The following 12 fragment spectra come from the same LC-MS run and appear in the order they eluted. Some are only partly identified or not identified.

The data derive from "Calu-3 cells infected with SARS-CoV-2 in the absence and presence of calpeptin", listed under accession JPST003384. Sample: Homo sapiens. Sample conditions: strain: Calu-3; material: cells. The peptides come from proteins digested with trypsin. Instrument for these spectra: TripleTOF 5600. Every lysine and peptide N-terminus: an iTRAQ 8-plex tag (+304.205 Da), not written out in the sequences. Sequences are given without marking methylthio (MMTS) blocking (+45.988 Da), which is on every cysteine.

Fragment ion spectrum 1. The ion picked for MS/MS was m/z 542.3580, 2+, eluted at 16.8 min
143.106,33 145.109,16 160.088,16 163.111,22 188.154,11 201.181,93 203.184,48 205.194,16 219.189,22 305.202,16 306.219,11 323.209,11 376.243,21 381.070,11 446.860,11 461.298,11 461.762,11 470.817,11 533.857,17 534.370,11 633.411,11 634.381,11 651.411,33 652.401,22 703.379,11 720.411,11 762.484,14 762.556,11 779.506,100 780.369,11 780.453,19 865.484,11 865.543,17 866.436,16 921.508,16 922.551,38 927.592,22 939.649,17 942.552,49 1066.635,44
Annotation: no ion series assigned
ID: not identified

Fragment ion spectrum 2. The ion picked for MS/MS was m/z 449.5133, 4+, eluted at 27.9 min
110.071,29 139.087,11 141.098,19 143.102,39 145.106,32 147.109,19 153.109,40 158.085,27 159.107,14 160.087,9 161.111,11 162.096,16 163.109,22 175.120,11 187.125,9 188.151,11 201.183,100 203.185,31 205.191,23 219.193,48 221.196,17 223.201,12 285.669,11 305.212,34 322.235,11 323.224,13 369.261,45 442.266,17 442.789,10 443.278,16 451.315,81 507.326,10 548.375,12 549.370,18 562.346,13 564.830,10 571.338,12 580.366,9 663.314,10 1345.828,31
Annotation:
- 451.315: y1
- 580.366: y2
- 369.261: b1++
- 442.789: b2++
- 507.326: b3++
- 564.830: b4++
- 562.346: y2-H2O
- 305.212: whole tag
ID: KFEDSEK
Confidence in the match: probable
Alternative assignments: none in contention
Precursor mass error: -2.8 ppm
Matched intensity: 23%
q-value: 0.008
Order not fixed by the main ion series: none

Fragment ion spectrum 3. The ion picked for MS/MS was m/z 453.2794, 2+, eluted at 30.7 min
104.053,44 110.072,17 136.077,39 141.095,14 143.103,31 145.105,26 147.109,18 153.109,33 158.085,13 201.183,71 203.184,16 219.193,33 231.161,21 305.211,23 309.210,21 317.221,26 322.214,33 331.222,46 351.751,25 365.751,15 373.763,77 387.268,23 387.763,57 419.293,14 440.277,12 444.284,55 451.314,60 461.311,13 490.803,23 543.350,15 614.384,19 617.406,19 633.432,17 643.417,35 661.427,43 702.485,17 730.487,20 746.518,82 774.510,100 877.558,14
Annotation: no ion series assigned
ID: unidentified

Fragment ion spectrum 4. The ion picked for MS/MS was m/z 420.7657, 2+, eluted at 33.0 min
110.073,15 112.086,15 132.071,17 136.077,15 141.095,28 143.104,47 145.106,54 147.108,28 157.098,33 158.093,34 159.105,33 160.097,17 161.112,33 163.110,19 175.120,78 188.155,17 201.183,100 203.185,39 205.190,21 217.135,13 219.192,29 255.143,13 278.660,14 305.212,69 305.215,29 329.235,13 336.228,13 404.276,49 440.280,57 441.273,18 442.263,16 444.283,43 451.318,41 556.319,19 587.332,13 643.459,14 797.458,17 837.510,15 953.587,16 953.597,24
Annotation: no ion series assigned
ID: no confident match

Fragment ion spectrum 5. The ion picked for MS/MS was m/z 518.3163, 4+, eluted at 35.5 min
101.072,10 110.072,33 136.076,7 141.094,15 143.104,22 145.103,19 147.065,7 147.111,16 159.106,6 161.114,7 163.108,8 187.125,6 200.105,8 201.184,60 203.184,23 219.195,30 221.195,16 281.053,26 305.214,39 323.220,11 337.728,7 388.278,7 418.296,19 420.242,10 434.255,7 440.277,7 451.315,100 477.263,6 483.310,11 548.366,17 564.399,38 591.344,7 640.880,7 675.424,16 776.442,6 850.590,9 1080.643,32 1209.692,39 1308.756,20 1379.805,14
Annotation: no ion series assigned
ID: unassigned

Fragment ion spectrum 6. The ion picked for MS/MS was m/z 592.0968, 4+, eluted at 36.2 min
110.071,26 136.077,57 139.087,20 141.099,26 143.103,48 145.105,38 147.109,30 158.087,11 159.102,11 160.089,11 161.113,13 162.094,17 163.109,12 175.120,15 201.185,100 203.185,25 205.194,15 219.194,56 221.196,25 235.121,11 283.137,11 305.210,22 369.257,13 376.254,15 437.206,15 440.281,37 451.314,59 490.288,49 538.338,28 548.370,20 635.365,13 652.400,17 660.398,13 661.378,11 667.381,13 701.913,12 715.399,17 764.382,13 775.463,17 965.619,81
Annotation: no ion series assigned
ID: no reliable match

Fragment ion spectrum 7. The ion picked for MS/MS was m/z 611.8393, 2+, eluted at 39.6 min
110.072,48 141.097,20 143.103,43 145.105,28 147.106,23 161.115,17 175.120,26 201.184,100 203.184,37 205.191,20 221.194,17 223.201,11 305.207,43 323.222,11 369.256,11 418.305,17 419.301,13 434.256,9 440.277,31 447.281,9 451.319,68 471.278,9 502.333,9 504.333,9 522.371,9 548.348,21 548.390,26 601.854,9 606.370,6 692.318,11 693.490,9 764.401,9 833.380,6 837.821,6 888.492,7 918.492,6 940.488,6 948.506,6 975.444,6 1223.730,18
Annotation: no ion series assigned
ID: no reliable match

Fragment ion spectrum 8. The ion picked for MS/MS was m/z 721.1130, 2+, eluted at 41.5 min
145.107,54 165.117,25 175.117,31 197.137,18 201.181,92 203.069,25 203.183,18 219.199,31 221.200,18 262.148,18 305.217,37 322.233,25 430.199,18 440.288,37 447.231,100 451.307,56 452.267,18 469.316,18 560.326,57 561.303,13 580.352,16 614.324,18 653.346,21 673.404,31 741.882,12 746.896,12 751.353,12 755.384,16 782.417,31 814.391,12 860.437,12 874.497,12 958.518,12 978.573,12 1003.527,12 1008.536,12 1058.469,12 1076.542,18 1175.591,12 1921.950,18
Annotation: no ion series assigned
ID: no peptide assigned

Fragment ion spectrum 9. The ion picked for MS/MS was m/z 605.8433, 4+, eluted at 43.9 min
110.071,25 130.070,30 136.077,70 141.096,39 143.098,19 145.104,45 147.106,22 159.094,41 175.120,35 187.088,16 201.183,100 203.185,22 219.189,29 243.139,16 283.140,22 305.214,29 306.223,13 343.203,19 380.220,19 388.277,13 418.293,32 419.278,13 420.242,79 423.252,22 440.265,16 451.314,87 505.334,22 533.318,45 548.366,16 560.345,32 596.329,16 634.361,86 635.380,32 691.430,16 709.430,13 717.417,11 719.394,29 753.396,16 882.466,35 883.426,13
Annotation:
- 175.120: y1
- 343.203: y3
- 440.265: y4
- 634.361: y6
- 420.242: b1
- 533.318: b2
- 719.394: b3
- 882.466: b4
- 505.334: a2
- 136.077: imm. Y
- 159.094: imm. W
ID: DLWYLETEKPPPPAR
Confidence in the match: probable
Alternative assignments: none in contention
Precursor mass error: +3.3 ppm
Matched intensity: 38%
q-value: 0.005
Order not fixed by the main ion series: L5-K9, P13-A14

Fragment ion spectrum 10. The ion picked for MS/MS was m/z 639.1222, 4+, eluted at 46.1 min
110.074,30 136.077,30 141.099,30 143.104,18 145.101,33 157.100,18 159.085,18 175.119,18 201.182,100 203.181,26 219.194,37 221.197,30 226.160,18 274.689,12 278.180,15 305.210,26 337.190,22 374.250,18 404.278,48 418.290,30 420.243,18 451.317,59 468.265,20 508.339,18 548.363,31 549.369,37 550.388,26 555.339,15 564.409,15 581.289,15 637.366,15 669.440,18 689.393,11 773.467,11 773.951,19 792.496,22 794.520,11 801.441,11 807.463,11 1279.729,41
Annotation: no ion series assigned
ID: no peptide assigned

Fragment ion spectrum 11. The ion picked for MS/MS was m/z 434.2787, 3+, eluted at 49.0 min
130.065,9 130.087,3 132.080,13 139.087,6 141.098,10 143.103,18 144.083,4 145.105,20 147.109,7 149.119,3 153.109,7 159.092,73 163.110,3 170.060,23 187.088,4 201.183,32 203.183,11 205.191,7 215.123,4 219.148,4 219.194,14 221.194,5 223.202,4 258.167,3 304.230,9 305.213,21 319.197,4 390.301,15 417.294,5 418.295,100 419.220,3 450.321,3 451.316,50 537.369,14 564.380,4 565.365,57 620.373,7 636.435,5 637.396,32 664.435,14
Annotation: no ion series assigned
ID: no confident match

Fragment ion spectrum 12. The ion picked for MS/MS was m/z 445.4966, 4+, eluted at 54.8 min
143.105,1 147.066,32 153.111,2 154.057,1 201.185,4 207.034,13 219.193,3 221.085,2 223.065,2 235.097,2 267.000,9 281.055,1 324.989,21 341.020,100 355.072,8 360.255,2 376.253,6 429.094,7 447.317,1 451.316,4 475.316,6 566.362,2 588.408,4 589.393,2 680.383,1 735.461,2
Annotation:
- 451.316: y1
- 376.253: b1
- 475.316: b2
- 588.408: b3
- 735.461: b4
- 447.317: a2
ID: AVLFCLSEDK
Confidence in the match: probable
Alternative assignments: none in contention
Precursor mass error: +0.3 ppm
Matched intensity: 9%
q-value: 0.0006
Order not fixed by the main ion series: C5-D9